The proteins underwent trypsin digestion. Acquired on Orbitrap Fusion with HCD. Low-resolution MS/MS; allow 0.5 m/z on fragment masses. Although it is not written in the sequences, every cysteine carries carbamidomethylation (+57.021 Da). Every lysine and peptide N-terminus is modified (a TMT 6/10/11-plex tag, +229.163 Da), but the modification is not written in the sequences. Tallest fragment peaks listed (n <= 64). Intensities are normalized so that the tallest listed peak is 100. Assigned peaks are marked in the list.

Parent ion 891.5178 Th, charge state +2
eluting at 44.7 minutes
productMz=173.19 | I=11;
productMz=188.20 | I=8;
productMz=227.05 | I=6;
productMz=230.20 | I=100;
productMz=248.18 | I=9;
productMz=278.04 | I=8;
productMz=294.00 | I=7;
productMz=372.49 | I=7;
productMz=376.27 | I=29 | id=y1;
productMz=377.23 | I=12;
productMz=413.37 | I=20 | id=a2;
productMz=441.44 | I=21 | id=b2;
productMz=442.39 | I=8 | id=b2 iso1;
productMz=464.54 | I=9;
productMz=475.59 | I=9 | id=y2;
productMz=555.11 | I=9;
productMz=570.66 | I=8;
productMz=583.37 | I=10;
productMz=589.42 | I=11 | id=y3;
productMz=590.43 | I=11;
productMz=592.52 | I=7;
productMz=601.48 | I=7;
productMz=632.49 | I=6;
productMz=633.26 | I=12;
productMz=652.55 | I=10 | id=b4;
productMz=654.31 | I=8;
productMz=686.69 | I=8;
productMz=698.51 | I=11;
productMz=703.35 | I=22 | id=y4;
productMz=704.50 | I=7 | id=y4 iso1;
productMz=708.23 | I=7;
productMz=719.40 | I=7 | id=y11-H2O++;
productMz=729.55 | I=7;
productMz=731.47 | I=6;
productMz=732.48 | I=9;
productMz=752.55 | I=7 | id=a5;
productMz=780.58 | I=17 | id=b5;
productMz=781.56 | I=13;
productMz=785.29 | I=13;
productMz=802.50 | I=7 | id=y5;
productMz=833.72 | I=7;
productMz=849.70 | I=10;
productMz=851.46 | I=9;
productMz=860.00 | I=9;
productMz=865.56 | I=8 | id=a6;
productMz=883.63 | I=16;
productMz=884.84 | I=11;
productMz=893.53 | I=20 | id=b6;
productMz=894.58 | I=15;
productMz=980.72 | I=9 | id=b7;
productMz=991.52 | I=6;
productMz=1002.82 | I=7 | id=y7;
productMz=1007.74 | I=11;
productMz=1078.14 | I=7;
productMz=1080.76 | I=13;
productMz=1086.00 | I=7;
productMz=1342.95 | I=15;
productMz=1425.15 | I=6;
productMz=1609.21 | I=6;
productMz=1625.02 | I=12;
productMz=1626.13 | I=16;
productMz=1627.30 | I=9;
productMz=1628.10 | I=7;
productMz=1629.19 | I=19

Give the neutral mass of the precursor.
Neutral mass: 1781.021 Da; formula: (m/z − 1.00728) × 2.

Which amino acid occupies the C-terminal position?
K, that is, lysine.

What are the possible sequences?
#1 PNPNQISVNNVK (confidence 99%)

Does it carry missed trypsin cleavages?
There are none.

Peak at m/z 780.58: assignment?
Identity of m/z 780.58: b5 - the first 5 residues (PNPNQ), charge 1+.